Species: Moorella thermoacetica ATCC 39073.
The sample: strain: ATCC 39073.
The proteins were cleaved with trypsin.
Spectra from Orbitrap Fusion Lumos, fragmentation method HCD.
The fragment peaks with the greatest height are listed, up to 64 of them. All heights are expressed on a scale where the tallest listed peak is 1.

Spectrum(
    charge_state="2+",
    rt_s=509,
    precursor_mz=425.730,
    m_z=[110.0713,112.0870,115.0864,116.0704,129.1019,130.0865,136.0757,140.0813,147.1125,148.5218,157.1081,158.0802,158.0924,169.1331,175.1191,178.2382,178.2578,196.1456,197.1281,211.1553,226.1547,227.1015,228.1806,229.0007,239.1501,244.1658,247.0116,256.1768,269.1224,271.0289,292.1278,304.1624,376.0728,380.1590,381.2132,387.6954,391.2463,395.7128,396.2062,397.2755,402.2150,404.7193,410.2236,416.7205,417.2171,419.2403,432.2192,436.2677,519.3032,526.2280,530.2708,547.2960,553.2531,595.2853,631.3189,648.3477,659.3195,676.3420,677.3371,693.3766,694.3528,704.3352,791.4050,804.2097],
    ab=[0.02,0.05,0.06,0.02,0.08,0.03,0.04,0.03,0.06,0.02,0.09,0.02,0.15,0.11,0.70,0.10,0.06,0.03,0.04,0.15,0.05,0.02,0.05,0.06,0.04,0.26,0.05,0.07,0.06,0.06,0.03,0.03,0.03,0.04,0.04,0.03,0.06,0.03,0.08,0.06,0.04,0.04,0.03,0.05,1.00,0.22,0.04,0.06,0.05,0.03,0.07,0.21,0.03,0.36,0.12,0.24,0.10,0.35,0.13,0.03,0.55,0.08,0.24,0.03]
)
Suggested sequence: RVYAGER [fairly confident, 95%]
Modified residues: none; Bond coverage: 5 of 6; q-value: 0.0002; Precursor neutral mass: 849.445 Da; Residues the ladder does not order: A4-G5
Fragment matches:
| m/z | ion |
|---|---|
| 417.2171 | precursor-NH3 2+ |
| 175.1191 | y1 |
| 694.3528 | y6 |
| 595.2853 | y5 |
| 676.3420 | b6 |
| 648.3477 | a6 |
| 419.2403 | b3 |
| 547.2960 | b5 |
| 158.0924 | y1-NH3 |
| 659.3195 | b6-NH3 |
| 157.1081 | y1-H2O |
| 256.1768 | b2 |
| 530.2708 | b5-NH3 |
| 391.2463 | a3 |
| 519.3032 | a5 |
| 416.7205 | precursor-H2O 2+ |
| 112.0870 | immonium R-NH3 |
| 228.1806 | a2 |
| 136.0757 | immonium Y |
| 402.2150 | b3-NH3 |
| 239.1501 | b2-NH3 |
| 432.2192 | y4 |
| 292.1278 | int(YAG) |
| 304.1624 | y2 |